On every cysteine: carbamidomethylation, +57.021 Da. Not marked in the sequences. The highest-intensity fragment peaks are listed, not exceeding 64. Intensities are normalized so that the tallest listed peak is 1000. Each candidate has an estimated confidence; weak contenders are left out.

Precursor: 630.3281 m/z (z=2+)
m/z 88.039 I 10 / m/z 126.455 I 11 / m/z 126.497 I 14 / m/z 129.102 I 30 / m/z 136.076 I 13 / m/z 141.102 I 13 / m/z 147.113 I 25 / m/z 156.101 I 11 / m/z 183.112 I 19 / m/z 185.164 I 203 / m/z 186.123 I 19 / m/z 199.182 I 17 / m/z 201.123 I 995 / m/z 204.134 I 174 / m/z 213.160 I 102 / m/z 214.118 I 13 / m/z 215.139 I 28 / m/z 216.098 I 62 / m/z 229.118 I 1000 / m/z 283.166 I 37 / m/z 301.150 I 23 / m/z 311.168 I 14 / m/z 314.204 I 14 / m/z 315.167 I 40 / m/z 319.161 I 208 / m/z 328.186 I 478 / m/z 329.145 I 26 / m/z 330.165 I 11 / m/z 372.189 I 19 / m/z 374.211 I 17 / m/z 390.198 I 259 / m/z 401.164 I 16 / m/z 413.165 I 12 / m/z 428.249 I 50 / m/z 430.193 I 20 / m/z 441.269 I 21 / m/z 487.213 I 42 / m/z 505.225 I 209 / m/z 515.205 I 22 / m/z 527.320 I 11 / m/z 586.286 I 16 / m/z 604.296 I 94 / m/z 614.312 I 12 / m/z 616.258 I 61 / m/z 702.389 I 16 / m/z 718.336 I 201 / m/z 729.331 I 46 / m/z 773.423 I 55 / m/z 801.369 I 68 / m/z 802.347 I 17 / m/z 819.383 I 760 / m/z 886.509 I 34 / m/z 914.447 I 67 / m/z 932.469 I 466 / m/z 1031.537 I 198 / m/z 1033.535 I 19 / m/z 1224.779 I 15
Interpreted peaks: y1 (147.113) | y2 (204.134) | y3 (319.161) | y4 (390.198) | y5 (505.225) | y6 (604.296) | y7 (718.336) | y8 (819.383) | y9 (932.469) | y10 (1031.537) | b2 (229.118) | b3 (328.186) | b4 (441.269) | y1-H2O (129.102) | y2-H2O (186.123) | y3-H2O (301.150) | y4-H2O (372.189) | y5-H2O (487.213) | y6-H2O (586.286) | y8-H2O (801.369) | a1 (88.039) | a2 (201.123) | int IV-CO (185.164) | int IV (213.160) | int NV (214.118) | int IT (215.139) | int TN (216.098) | int VIT (314.204) | int TNV (315.167) | int NVD (329.145) | int VDAN(deam) (401.164) | int VITN (428.249) | int TNVD (430.193)
Ranked matches: {"DIVITNVDAN(deam)GK": "99%"}
Chemical formula: C53H90N14O21
Precursor mass error: +0.9 ppm
Bonds covered: 10 of 11
Protein: Probable endonuclease LCL3 (SMACR_05033, A0A8S9A2R0)
Protein positions: 649-660
Taxon: Sordaria macrospora

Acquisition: Species: Sordaria macrospora. Proteins were subjected to digestion with trypsin.